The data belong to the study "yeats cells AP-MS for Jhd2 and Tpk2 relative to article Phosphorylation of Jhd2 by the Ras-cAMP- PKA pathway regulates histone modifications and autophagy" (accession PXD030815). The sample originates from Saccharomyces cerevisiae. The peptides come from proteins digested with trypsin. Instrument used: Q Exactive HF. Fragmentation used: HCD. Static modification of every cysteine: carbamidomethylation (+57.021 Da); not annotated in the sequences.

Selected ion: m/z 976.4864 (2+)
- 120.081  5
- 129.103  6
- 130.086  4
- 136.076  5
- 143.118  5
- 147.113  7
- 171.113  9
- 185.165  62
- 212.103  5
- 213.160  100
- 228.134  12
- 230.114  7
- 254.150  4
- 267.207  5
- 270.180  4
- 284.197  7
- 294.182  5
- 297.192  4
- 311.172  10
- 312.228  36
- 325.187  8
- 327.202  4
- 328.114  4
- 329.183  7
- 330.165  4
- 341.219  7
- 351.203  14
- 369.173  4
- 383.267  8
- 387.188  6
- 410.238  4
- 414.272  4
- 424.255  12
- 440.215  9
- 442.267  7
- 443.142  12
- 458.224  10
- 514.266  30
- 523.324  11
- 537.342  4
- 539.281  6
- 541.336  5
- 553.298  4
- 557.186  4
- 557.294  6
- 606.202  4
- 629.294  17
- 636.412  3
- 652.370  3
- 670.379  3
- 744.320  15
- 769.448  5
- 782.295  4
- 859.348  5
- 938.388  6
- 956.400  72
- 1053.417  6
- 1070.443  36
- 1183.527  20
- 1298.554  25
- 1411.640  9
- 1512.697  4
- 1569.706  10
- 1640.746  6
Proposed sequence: VIVAGTLDINPDDDYGFK
Certainty: 0.99
Formula: C88H134N20O30 | Monoisotopic mass: 1950.9575 Da | Precursor error: +0.4 ppm | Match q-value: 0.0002 | Species: Saccharomyces cerevisiae | Neutral mass: 1950.958 Da
Identified fragments: {"120.081": "imm. F", "129.103": "y1-H2O", "130.086": "y1-NH3", "136.076": "imm. Y", "143.118": "internal VA-CO", "147.113": "y1", "171.113": "internal VA", "185.165": "a2", "212.103": "internal NP", "213.160": "b2", "228.134": "internal IN", "230.114": "internal AGT", "284.197": "internal IVA", "294.182": "y2", "312.228": "b3", "325.187": "internal INP", "328.114": "internal PDD", "329.183": "internal VAGT", "330.165": "internal TLD", "341.219": "internal IVAG", "351.203": "y3", "383.267": "b4", "387.188": "internal GTLD", "440.215": "internal DINP", "443.142": "internal PDDD", "514.266": "y4", "523.324": "b6-H2O", "541.336": "b6", "606.202": "internal PDDDY", "629.294": "y5", "636.412": "b7-H2O", "744.320": "y6", "769.448": "b8", "859.348": "y7", "938.388": "y8-H2O", "956.400": "y8", "1053.417": "y9-NH3", "1070.443": "y9", "1183.527": "y10", "1298.554": "y11", "1411.640": "y12", "1512.697": "y13", "1569.706": "y14", "1640.746": "y15"}